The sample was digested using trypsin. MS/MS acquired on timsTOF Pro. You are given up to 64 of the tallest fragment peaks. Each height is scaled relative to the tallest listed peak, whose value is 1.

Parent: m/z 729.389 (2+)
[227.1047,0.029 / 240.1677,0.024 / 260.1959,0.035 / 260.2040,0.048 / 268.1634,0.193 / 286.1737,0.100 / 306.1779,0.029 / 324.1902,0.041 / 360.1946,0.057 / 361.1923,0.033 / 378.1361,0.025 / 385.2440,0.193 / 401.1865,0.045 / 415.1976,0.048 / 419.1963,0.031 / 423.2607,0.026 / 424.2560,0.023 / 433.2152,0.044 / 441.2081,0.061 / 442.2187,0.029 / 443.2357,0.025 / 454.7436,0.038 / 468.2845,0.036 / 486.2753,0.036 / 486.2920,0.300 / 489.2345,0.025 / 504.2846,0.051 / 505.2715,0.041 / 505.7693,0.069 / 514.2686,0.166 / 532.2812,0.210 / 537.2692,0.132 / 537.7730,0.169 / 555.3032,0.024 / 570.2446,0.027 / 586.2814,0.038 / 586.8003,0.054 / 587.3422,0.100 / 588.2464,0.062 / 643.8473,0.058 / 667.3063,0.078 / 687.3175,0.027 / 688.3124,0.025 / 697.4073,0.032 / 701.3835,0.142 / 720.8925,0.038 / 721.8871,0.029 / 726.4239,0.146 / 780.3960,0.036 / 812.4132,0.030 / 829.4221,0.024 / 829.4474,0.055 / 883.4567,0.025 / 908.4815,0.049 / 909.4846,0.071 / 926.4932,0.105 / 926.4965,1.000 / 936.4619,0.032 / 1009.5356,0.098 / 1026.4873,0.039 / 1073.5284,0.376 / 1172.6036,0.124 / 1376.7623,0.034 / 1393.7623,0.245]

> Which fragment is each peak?
260.1959 → y2 +IK
486.2920 → y4 +PE
587.3422 → y5 +T
701.3835 → y6 +N
829.4474 → y7 +Q
926.4932 → y8 +P
1073.5284 → y9 +M(+15.99)
537.2692 → y9++
1172.6036 → y10 +V
586.8003 → y10++
286.1737 → b3 +ATI
385.2440 → b4 +V
532.2812 → b5 +M(+15.99)
468.2845 → y4-H2O
812.4132 → y7-NH3
908.4815 → y8-H2O
454.7436 → y8-H2O++
1009.5356 → y9-CH4SO
505.2715 → y9-CH4SO++
268.1634 → b3-H2O
514.2686 → b5-H2O
504.2846 → a5
227.1047 → int PE
360.1946 → int IVM(+15.99)
441.2081 → int PQNT
667.3063 → int PQNTPE
537.7730 → y9++ iso1

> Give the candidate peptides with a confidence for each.
  ATIVM(+15.99)PQNTPEIK | 0.99

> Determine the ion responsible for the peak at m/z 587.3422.
m/z: 587.3422 | Ion: y5 | Description: the last 5 residues (TPEIK), charge 1+

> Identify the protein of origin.
Threonine dehydratase, mitochondrial (SPBC1677.03c, O94634), residues 187 to 199.

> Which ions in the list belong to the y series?
y2, y4, y5, y6, y7, y8, y9 and y10.